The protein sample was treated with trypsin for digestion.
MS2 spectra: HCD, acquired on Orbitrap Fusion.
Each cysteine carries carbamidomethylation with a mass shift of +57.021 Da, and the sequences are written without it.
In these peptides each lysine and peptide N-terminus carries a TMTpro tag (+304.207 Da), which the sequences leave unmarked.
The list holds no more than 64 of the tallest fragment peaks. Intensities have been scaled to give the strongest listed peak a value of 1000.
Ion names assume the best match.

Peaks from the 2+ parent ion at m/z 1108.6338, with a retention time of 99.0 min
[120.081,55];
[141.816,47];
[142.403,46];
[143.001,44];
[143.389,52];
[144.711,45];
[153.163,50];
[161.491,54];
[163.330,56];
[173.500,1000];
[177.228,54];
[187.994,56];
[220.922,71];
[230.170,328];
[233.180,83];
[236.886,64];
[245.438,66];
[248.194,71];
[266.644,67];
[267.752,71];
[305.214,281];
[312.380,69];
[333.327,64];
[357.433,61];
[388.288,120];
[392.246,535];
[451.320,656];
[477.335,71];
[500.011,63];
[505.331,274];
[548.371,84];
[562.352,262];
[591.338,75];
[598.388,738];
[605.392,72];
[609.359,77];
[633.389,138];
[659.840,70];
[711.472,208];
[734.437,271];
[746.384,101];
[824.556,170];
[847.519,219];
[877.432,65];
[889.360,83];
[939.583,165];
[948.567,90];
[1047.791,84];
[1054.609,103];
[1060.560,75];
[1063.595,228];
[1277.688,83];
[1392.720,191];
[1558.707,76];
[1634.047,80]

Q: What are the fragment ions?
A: {"y1 +K": 451.320, "y2 +F": 598.388, "y3 +I": 711.472, "y4 +L": 824.556, "y5 +D": 939.583, "y6 +D": 1054.609, "b1 +S": 392.246, "b2 +I": 505.331, "b3 +G": 562.352, "b4 +A": 633.389, "b5 +T": 734.437, "b6 +L": 847.519, "b7 +T": 948.567, "b8 +D": 1063.595, "b10 +VD": 1277.688, "b11 +D": 1392.720, "a2": 477.335, "a4": 605.392, "imm F": 120.081, "cleaved tag": 305.214}

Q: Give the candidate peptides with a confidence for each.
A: SIGATLTDVDDLIFK
ID confidence: 99%

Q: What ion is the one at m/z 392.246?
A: Peak m/z 392.246 -> b1: the first residue (S), charge 1+.

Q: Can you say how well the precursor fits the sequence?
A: -3.0 ppm, based on a calculated m/z of 1108.6371.

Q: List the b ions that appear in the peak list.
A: b1, b2, b3, b4, b5, b6, b7, b8, b10 and b11.

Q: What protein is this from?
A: Vacuolar protein sorting 13 homolog C (Vps13c, A0A8I5ZMR7), residues 3339 to 3353.